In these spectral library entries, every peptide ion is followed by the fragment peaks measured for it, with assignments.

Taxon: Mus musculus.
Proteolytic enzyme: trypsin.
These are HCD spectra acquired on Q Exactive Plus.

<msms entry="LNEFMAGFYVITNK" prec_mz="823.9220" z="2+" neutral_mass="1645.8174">
<mz>1419.709 1403.705 1304.632 1303.629 1290.656 1191.552 1190.547 1143.588 1120.511 1119.509 1015.501 1013.543 1012.553 1004.483 961.423 941.510 905.418 792.330 755.352 737.425 677.300 651.350 641.353 538.264 504.242 481.212 475.289 467.231 459.225 455.286 448.231 437.275 413.241 399.225 391.162 362.205 357.179 342.203 340.154 324.192 314.174 300.156 284.198 272.173 261.158 244.093 243.134 228.135 226.083 225.124 215.139 213.160 211.108 197.128 185.165 185.129 183.113 175.119 159.092 147.113 136.076 130.087 129.103 120.081</mz>
<height>9 14 33 28 21 57 53 27 52 44 9 10 34 29 34 32 42 33 9 9 26 8 11 10 8 10 17 8 16 13 26 10 9 13 18 31 36 55 12 28 9 20 8 41 16 18 100 59 8 18 81 34 16 17 19 13 14 30 10 13 37 10 25 47</height>
<ion>"y12+" "" "" "" "y11+" "" "" "y10+" "" "" "" "" "y9+" "" "" "y8+" "" "" "" "y6+" "" "" "" "" "b4+" "" "y4+" "GFYV internal" "" "" "" "" "" "" "NEF internal" "y3+" "b3+" "" "b3-NH3+" "" "" "" "" "" "y2+" "" "" "b2+" "" "" "" "" "b2-NH3+" "" "" "" "" "" "" "y1+" "immonium Y" "y1-NH3+" "y1-H2O+" "immonium F"</ion>
</msms>
P(correct): 0.99

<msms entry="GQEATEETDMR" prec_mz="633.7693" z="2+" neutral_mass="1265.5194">
<mz>1081.440 1063.457 952.397 940.841 908.495 881.368 780.317 651.284 596.278 432.377 373.207 369.145 358.166 315.129 306.160 303.512 280.119 272.864 258.109 242.605 240.098 229.119 186.088 175.121 169.061 158.092 147.113 129.102 129.066 129.055 102.056 101.072 97.434</mz>
<height>51 16 50 18 18 50 33 19 14 14 18 15 21 33 55 13 16 17 16 16 30 17 100 29 45 14 14 39 28 12 14 19 40</height>
<ion>"y9+" "y9-H2O+" "y8+" "" "" "y7+" "y6+" "y5+" "" "" "" "b4-NH3+" "" "b3+" "y2+" "" "" "" "QE internal" "" "QE-H2O internal" "" "b2+" "y1+" "b2-NH3+" "a2+" "" "" "" "" "immonium E" "immonium Q" ""</ion>
</msms>
P(correct): 0.99

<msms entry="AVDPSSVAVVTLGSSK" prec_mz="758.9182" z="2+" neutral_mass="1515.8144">
<mz>1346.720 1301.707 1300.702 1231.691 1188.621 1187.613 1134.635 1059.584 1058.572 1047.605 960.576 930.531 929.535 914.570 894.456 861.505 800.492 790.469 691.402 687.405 656.326 616.349 592.332 590.349 586.359 557.258 541.298 501.217 491.283 468.210 455.214 442.231 388.258 378.198 372.175 371.193 369.142 358.254 357.250 353.183 351.131 343.199 328.224 321.178 301.159 300.157 300.120 286.140 275.171 272.125 259.093 258.145 254.114 243.135 215.140 213.087 187.145 185.092 171.113 157.098 147.113 143.118 130.087 129.102</mz>
<height>17 20 15 43 20 13 20 17 16 24 22 12 11 6 6 74 13 31 32 30 12 32 26 9 49 13 7 7 10 11 7 10 6 15 8 7 12 21 11 11 8 6 12 7 9 9 7 25 13 7 6 14 11 22 83 11 100 20 35 8 15 49 7 8</height>
<ion>"y14+" "" "" "y13+" "" "" "y12+" "" "" "y11+" "y10+" "" "" "" "" "y9+" "" "y8+" "y7+" "" "b7+" "y13++" "y6+" "" "" "b6+" "PSSVAV internal" "" "y5+" "" "" "PSSVA internal" "" "y4+" "" "PSSV internal" "" "" "" "" "" "" "" "y3+" "" "" "DPS internal" "b3+" "" "PSS internal" "" "a3+" "PSS-H2O internal" "" "TL internal" "DP internal" "TL-CO internal" "PS internal" "b2+" "PS-CO internal" "y1+" "a2+" "y1-NH3+" "y1-H2O+"</ion>
</msms>
P(correct): 0.99